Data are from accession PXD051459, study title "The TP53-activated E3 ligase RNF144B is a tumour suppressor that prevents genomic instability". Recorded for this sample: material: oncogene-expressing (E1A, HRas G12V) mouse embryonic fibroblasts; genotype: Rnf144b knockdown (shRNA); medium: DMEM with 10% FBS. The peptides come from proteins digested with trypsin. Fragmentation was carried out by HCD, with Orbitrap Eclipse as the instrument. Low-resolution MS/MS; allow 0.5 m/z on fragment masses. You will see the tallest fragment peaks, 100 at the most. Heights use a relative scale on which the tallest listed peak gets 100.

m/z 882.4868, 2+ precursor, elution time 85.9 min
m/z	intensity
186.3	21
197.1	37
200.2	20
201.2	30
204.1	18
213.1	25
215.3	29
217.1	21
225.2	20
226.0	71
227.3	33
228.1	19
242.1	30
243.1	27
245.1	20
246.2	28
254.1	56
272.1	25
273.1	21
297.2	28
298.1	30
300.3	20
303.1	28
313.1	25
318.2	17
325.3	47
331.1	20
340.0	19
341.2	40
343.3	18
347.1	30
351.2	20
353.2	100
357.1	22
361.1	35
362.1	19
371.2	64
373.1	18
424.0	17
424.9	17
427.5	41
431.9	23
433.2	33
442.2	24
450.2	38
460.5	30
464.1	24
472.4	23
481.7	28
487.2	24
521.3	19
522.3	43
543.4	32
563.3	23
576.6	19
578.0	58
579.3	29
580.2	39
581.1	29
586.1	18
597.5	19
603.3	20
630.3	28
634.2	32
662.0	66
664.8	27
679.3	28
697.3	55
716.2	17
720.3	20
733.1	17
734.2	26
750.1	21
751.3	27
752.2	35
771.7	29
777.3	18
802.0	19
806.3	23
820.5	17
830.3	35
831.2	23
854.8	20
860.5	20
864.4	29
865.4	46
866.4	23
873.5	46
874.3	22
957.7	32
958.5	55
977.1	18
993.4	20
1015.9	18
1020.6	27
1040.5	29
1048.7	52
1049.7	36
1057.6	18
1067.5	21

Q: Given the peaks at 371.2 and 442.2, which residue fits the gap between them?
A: That is a gap of 71.0, so it matches alanine (A) (residue mass 71.0).

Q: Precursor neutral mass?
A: Taking the proton mass 1.00728 off the m/z and then multiplying by 2 gives 1762.959 Da.

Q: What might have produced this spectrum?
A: ELQAPAPVQSLGLLGDR [firm, 99%]

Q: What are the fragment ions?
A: b2-H2O = 225.2, y2-H2O = 272.1, a3 = 343.3, y3 = 347.1, b3-H2O = 353.2, b3 = 371.2, b4-H2O = 424.0, b4 = 442.2, b5-H2O = 521.3, y11++ = 578.0, y6 = 630.3, y13++ = 662.0, a7 = 679.3, y14++ = 697.3, b8 = 806.3, y8 = 830.3, y8 13C = 831.2, precursor-H2O++ = 873.5, y9 = 958.5, y10 = 1057.6

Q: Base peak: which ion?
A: The signal at m/z 353.2 is annotated b3-H2O: the first 3 residues (ELQ), charge 1+ after loss of water.

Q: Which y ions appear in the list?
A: y3, y6, y8, y9, y10, y11, y13 and y14.

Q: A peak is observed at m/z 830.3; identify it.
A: Identity of m/z 830.3: y8 - the last 8 residues (SLGLLGDR), charge 1+.